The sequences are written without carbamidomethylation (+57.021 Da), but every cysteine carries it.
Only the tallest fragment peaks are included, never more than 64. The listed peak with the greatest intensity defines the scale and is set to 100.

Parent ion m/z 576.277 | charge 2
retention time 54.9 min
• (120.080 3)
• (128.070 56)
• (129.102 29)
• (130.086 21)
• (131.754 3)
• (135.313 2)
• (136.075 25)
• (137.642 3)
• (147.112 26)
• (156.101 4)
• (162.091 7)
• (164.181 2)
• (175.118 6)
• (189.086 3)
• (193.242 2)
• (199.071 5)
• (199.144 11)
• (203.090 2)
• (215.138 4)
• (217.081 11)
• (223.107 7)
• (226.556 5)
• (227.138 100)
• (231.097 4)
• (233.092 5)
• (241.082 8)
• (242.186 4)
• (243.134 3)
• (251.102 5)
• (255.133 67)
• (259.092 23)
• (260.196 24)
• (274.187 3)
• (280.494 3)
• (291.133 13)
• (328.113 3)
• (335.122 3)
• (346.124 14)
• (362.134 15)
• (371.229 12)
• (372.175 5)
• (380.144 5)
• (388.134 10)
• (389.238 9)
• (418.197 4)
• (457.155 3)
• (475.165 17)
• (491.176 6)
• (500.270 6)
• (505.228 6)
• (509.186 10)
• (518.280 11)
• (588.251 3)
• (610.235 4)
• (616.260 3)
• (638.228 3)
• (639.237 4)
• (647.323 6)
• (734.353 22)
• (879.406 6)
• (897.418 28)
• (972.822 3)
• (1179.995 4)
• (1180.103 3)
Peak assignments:
- 147.112: y1
- 260.196: y2
- 389.238: y3
- 518.280: y4
- 647.323: y5
- 734.353: y6
- 897.418: y7
- 255.133: b2
- 418.197: b3
- 505.228: b4
- 129.102: y1-H2O
- 130.086: y1-NH3
- 242.186: y2-H2O
- 371.229: y3-H2O
- 500.270: y4-H2O
- 879.406: y7-H2O
- 616.260: b5-H2O
- 227.138: a2
- 189.086: SE-CO internal
- 199.071: SE-H2O internal
- 215.138: EL-CO internal
- 217.081: SE internal
- 223.107: YS-CO internal
- 231.097: EE-CO internal
- 233.092: YS-H2O internal
- 241.082: EE-H2O internal
- 243.134: EL internal
- 251.102: YS internal
- 259.092: EE internal
- 328.113: SEE-H2O internal
- 346.124: SEE internal
- 362.134: EYS-H2O internal
- 372.175: EEL internal
- 380.144: EYS internal
- 388.134: EEE internal
- 475.165: SEEE internal
- 509.186: EYSE internal
- 136.075: Imm-Y
Peptide matches:
1. [+26.0157]-VEYSEEELK: high
PTMs: an acetaldehyde adduct on the N-terminus | Monoisotopic mass: 1150.5394 Da | Backbone bonds with an ion: 7 of 8 | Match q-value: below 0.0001 | Source protein: X-ray repair cross-complementing protein 6 (XRCC6, P12956) | Organism: Homo sapiens

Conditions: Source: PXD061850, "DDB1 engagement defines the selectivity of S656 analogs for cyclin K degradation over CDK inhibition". Sample species: Homo sapiens. Sample conditions: strain: OCI-AML5; material: cells. The digest was prepared with trypsin. Spectra were recorded on Q Exactive HF using HCD fragmentation.